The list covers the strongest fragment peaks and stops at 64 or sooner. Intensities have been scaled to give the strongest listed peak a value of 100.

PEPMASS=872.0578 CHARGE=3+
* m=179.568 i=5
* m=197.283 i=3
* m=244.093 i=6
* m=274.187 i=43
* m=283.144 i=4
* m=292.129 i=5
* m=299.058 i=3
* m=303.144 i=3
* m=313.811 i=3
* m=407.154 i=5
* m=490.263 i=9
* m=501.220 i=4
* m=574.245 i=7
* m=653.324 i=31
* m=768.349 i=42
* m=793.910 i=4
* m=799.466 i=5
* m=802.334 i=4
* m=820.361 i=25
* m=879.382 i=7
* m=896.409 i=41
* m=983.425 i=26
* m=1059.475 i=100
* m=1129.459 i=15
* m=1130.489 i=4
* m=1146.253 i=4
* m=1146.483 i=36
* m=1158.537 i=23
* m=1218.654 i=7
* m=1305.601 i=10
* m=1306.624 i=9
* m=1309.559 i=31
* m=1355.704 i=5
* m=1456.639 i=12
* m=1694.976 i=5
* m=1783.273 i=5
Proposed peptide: PFFQGNEYYYFVYQDYTDVR - 0.99
Modified residues: none
Chemical formula: C126H160N26O36
Error: +1.0 ppm
Explained intensity: 85%
Backbone bonds with an ion: 11 of 19
Ions assigned:
internal NE	244.09
y2	274.19
internal YQ	292.13
internal NEY	407.15
y4	490.26
y5	653.32
y6	768.35
b7	820.36
y7-NH3	879.38
y7	896.41
b8	983.43
y8	1059.48
b9-NH3	1129.46
b9	1146.48
y9	1158.54
y10	1305.60
b10	1309.56
b11	1456.64

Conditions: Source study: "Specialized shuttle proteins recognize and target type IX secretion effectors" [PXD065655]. This one is from Flavobacterium johnsoniae. The digestion used trypsin. MS used: Q Exactive Plus. Peaks come from MaxQuant's processed lists, in which most multiply charged fragments are given as 1+.